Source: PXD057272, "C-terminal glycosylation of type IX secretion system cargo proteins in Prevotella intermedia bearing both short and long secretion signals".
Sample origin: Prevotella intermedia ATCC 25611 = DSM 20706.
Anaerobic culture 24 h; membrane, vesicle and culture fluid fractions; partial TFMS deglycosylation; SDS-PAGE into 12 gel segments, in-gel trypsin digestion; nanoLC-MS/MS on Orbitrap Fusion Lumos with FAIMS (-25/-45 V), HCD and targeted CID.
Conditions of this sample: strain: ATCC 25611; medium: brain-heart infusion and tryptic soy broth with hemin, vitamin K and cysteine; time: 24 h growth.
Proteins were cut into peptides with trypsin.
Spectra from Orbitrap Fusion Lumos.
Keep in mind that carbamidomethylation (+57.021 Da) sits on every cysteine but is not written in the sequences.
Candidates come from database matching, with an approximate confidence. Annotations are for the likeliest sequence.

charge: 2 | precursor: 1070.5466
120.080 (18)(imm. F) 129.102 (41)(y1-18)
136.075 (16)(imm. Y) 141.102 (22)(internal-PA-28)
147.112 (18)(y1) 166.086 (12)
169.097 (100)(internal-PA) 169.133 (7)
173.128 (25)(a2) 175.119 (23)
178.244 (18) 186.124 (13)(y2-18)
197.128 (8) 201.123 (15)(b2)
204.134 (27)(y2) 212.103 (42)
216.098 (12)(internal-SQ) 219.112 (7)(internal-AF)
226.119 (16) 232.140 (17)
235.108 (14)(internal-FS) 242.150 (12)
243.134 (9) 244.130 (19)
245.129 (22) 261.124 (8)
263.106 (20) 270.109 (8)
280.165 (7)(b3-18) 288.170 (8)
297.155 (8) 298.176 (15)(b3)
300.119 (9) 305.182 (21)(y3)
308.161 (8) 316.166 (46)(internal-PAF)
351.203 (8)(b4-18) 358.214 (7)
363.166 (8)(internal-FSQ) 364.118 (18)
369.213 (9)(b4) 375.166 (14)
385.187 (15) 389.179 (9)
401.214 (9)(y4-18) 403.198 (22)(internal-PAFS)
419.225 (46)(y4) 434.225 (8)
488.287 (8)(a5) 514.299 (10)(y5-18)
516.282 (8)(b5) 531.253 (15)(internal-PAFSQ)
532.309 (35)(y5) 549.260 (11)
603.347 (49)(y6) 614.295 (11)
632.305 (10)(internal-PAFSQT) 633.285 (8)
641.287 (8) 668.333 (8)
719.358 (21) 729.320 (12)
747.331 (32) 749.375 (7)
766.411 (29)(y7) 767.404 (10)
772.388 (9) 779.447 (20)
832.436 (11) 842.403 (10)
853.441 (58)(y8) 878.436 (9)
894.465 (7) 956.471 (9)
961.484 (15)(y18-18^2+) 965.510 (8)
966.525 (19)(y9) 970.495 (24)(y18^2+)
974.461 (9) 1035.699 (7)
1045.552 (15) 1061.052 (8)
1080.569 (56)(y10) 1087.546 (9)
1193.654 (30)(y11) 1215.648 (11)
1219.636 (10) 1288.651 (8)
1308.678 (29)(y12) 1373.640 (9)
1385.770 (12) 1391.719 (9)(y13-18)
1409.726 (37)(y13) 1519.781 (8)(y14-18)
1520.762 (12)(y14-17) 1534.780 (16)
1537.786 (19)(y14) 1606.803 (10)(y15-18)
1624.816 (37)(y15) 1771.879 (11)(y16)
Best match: SLPAFSQTDINLSYALNTGK
Probability correct: 0.99
Modified residues: none
Formula: C95H150N24O32
Explained intensity: 61%
Cleavages seen: 18 of 19
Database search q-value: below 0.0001
Observed mass: 2139.079 Da
Residues the ladder does not order: S1-L2